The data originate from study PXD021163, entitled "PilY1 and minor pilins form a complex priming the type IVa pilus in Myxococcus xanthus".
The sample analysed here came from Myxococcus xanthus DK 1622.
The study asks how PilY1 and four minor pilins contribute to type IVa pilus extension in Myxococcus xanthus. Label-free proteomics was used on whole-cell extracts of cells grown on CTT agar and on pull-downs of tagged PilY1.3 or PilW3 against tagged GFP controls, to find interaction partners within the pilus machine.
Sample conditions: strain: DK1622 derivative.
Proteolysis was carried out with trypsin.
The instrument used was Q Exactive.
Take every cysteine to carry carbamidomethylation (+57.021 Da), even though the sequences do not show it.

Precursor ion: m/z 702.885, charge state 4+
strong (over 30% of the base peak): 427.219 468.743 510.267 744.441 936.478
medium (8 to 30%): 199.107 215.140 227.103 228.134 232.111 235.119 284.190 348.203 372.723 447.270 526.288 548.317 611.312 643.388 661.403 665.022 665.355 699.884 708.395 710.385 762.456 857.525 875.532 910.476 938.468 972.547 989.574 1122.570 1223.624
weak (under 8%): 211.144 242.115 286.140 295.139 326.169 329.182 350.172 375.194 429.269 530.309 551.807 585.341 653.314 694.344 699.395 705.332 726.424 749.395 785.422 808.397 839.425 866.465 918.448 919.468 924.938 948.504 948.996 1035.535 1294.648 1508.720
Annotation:
510.267: y4
611.312: y5 +T
710.385: y6 +V
839.425: y7 +E
936.478: y8 +P
468.743: y8++
1035.535: y9 +V
1122.570: y10 +S
1223.624: y11 +T
1294.648: y12 +A
910.476: y17++
235.119: b2 +PH
348.203: b3 +I
447.270: b4 +V
548.317: b5 +T
661.403: b6 +L
762.456: b7 +T
875.532: b8 +L
989.574: b9 +N
708.395: b13++
530.309: b5-H2O
643.388: b6-H2O
744.441: b7-H2O
372.723: b7-H2O++
857.525: b8-H2O
972.547: b9-NH3
585.341: b11-H2O++
699.395: b13-H2O++
699.884: b13-NH3++
199.107: int(PT)
215.140: int(TL)
227.103: int(PE)
228.134: int(LN)
286.140: int(DVA)
326.169: int(VPE)
329.182: int(TLN)
427.219: int(PTID)
429.269: int(TLTL)
526.288: int(PTIDV)
653.314: int(PEVTPE)
Best match: PHIVTLTLNPTIDVATSVPEVTPEHK (99%)
Theoretical neutral mass: 2807.5069 Da; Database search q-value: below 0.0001; Taxon: Myxococcus xanthus; Observed mass: 2807.511 Da; Stretches of unproven order: P1-H2, P10-D13, P23-K26